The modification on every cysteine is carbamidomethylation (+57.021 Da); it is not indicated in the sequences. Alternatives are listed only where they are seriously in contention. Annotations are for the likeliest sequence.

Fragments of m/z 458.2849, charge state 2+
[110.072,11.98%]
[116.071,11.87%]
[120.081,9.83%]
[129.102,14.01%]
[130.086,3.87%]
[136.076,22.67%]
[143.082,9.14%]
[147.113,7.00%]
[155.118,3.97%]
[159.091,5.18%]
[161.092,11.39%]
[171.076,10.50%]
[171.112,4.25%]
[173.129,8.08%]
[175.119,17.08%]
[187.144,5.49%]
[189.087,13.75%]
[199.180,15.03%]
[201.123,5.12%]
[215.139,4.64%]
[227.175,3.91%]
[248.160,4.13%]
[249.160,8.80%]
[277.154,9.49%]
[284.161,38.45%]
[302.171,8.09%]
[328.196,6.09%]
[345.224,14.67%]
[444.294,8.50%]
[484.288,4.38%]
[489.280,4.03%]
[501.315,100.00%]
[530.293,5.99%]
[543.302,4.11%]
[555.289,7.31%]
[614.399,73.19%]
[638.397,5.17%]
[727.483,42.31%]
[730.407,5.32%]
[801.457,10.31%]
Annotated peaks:
- 175.119: y1
- 345.224: y3
- 444.294: y4
- 614.399: y6
- 727.483: y7
- 189.087: b2
- 302.171: b3
- 328.196: y3-NH3
- 171.076: b2-H2O
- 284.161: b3-H2O
- 161.092: a2
- 171.112: int(IG)
- 187.144: int(TI-CO)
- 215.139: int(TI)
Peptide matches:
* STIGLVLGR, probability 0.75
* STILGVLGR, probability 0.20
Two adjacent residues could be the other way round.
Measured neutral mass: 914.555 Da

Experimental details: Species: Mus musculus. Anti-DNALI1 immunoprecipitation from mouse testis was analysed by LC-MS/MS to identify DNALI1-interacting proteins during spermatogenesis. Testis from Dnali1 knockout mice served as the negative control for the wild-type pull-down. Recorded for this sample: material: testis; genotype: wild type; treatment: anti-DNALI1 immunoprecipitation; extract: anti-DNALI1 immunoprecipitate; method: Orbitrap Fusion HCD DDA. The digestion used trypsin. Fragment m/z values are singly charged equivalents where a charge could be assigned, and as recorded otherwise.